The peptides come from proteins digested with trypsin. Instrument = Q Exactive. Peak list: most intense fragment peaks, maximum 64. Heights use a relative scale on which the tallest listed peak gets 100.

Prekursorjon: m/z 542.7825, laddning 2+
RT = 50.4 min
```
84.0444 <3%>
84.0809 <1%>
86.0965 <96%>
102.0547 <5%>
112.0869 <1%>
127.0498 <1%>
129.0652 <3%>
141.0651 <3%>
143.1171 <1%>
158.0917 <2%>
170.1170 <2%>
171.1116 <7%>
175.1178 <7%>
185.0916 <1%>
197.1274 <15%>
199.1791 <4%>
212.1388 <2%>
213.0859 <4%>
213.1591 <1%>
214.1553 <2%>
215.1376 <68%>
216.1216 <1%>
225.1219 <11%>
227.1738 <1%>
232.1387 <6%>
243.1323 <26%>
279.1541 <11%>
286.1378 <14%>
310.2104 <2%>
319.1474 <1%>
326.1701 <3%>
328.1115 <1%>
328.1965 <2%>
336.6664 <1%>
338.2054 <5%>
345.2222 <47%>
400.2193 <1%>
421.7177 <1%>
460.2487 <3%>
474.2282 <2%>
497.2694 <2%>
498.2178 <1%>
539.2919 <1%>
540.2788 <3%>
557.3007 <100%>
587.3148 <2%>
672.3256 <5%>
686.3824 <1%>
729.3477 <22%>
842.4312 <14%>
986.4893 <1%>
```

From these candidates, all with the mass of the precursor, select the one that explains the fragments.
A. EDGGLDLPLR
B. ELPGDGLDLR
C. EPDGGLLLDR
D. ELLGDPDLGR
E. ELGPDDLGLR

D, sequence ELLGDPDLGR.

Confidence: high, 99%
Fragment matches: imm(E-18) (84.0444); imm(L/I) (86.0965); a1 (102.0547); imm(R-17) (112.0869); internal LG-28 (143.1171); y1-17 (158.0917); internal LG (171.1116); y1 (175.1178); internal DP-28 (185.0916); internal LL-28 (199.1791); internal DP (213.0859); a2 (215.1376); b2-18 (225.1219); internal LL (227.1738); y2 (232.1387); b2 (243.1323); y5^2 (279.1541); internal LGD (286.1378); internal PDL (326.1701); internal DPD (328.1115); y3-17 (328.1965); y6^2 (336.6664); b3-18 (338.2054); y3 (345.2222); y8^2 (421.7177); y4 (460.2487); y5-18 (539.2919); y5-17 (540.2788); y5 (557.3007); y6 (672.3256); y7 (729.3477); y8 (842.4312)